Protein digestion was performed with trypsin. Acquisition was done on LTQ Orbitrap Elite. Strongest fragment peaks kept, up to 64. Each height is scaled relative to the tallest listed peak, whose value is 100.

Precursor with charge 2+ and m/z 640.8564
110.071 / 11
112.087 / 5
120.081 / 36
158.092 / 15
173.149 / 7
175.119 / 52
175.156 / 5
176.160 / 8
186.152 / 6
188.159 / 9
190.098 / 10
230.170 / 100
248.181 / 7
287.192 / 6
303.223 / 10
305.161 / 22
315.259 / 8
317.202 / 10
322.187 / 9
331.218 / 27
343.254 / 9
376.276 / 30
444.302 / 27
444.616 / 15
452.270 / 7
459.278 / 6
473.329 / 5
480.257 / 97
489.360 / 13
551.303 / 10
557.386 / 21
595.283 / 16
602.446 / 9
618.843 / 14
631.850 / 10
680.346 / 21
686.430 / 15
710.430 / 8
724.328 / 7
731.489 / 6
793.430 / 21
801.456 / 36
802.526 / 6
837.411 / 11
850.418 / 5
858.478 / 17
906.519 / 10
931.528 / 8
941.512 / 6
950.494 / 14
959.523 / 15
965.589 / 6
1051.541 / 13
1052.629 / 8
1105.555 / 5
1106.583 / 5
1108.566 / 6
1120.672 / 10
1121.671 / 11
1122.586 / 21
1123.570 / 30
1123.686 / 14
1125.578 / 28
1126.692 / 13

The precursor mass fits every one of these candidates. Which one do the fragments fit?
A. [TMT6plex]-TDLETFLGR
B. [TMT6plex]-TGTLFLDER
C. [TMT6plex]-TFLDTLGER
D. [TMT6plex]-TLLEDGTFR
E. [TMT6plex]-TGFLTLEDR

Candidate D: [TMT6plex]-TLLEDGTFR. b and y ion matches: 4 for A, 4 for B, 4 for C, 15 for D and 4 for E.

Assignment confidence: very strong
Ion assignments: intact tag at 230.170 | y4+ at 480.257 | y1+ at 175.119 | b5+ at 801.456 | Imm-F at 120.081 | b1+ at 331.218 | b2+ at 444.302 | y2-NH3+ at 305.161 | b3+ at 557.386 | b6+ at 858.478 | y5+ at 595.283 | b4+ at 686.430 | y1-NH3+ at 158.092 | b7+ at 959.523 | y8+ at 950.494 | y7+ at 837.411 | a1+ at 303.223 | precursor-H2O++ at 631.850 | y2+ at 322.187 | a7+ at 931.528 | y6+ at 724.328 | b7-H2O+ at 941.512 | b8+ at 1106.583 | Imm-R-NH3 at 112.087